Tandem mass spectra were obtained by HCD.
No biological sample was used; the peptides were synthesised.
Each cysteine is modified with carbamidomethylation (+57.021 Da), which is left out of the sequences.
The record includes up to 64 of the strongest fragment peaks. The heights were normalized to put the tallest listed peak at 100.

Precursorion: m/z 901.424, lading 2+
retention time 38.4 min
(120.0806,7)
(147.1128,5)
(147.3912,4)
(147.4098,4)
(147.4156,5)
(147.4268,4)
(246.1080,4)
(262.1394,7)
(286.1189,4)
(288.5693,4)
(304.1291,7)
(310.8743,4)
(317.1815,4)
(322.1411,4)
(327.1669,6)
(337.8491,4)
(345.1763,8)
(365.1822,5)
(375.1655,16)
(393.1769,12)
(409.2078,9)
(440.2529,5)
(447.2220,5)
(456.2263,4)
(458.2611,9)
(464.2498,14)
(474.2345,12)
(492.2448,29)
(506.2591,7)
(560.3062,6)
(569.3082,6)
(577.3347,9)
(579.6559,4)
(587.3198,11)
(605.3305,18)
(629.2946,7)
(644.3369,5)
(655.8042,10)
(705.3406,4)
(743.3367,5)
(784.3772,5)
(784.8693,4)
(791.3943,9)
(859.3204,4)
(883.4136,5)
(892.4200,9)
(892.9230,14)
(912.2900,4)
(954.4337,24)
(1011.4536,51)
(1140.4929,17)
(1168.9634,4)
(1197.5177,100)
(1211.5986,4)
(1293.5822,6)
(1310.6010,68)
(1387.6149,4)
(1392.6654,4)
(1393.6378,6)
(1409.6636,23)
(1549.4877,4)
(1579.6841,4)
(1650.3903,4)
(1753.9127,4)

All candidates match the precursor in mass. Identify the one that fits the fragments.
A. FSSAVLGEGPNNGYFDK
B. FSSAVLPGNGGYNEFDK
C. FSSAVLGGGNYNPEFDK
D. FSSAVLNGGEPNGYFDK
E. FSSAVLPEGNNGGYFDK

FSSAVLGEGPNNGYFDK, listed as A.

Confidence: 99%
Peak annotations: 1197.5177 -> y11, 1310.6010 -> y12, 1011.4536 -> y9, 492.2448 -> b5, 954.4337 -> y8, 1409.6636 -> y13, 605.3305 -> b6, 1140.4929 -> y10, 375.1655 -> b4-18, 464.2498 -> a5, 892.9230 -> precursor-18^2 isotope, 393.1769 -> b4, 474.2345 -> b5-18, 587.3198 -> b6-18, 655.8042 -> y12^2, 892.4200 -> precursor-18^2, 409.2078 -> y3, 791.3943 -> b8, 577.3347 -> a6, 345.1763 -> int. SSAV, 262.1394 -> y2, 304.1291 -> b3-18, 120.0806 -> F immonium, 629.2946 -> y5, 1293.5822 -> y12-17, 1393.6378 -> b14, 784.3772 -> y15^2, 743.3367 -> y6, 365.1822 -> a4, 644.3369 -> b7-18, 147.1128 -> y1, 705.3406 -> y13^2, 322.1411 -> b3, 246.1080 -> int. SSA